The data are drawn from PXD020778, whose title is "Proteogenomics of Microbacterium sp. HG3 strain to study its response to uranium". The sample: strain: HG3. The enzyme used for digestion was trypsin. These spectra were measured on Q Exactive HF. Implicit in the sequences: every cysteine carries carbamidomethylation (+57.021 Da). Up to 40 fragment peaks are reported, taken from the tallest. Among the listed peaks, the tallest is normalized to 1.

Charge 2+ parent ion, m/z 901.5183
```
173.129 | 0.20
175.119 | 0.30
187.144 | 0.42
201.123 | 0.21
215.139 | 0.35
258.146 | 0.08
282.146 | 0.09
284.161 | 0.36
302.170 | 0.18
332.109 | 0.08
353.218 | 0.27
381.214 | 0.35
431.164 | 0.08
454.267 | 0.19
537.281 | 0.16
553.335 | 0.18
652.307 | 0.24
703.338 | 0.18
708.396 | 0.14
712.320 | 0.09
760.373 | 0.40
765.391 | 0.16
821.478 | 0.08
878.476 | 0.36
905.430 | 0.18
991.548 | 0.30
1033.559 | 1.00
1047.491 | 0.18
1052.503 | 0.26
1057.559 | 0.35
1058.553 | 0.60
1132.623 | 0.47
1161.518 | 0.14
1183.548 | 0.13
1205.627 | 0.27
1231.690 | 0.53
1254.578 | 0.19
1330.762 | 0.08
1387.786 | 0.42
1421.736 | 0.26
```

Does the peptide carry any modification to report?
None to report.

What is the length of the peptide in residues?
17 residues long.

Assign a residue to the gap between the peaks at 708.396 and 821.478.
The distance between the peaks is 113.082, which fits the residue mass of leucine or isoleucine (L/I), 113.084.

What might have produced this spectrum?
TLSLGVVVPDITFELAK
Confidence: 0.99

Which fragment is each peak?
[(187.14, "a2"), (201.12, "y2-NH3"), (215.14, "b2"), (258.15, "SLG internal"), (284.16, "b3-H2O"), (302.17, "b3"), (454.27, "b5-H2O"), (553.34, "b6-H2O"), (708.40, "y6"), (821.48, "y7"), (1033.56, "y9"), (1132.62, "y10"), (1231.69, "y11"), (1330.76, "y12"), (1387.79, "y13")]

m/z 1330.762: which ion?
The annotation at m/z 1330.762 is y12, which stands for the last 12 residues (VVVPDITFELAK), charge 1+.

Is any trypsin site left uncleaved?
No site was missed.